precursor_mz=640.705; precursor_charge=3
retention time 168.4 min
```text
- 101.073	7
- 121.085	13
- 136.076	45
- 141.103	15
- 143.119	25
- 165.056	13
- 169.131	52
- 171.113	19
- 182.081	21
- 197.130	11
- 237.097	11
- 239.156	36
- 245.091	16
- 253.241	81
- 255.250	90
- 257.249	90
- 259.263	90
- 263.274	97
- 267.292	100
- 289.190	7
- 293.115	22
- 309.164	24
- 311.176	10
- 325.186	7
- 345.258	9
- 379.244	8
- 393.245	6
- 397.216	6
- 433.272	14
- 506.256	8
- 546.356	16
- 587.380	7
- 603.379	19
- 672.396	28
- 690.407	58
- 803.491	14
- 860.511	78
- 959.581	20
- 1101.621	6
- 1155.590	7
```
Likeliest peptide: (+304.21)-QLGSLGVLGITAPVQY, 99%
Chemical formula: C82[13C]7H147N19[15N]2O25; Theoretical neutral mass: 1919.1053 Da; Cleavages seen: 9 of 15; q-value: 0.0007; Protein's organism: Cricetulus griseus; Observed mass: 1919.093 Da
Peak identities: b6 (860.511); b4 (690.407); imm(Y) (136.076); b4-H2O (672.396); y2-NH3 (293.115); y1 (182.081); b7 (959.581); b3 (603.379); b2 (546.356); b5 (803.491); b1 (433.272); y4 (506.256); int. PVQ (325.186)

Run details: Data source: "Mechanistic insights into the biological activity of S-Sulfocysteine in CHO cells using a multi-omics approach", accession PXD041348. Organism of origin: Cricetulus griseus. Sample details: run type: fraction series; strain: CHO-K1 GS; material: cells; extract: tryptic peptides, high pH reversed-phase fraction; fraction: fraction 4. Digest: trypsin. MS used: timsTOF Pro.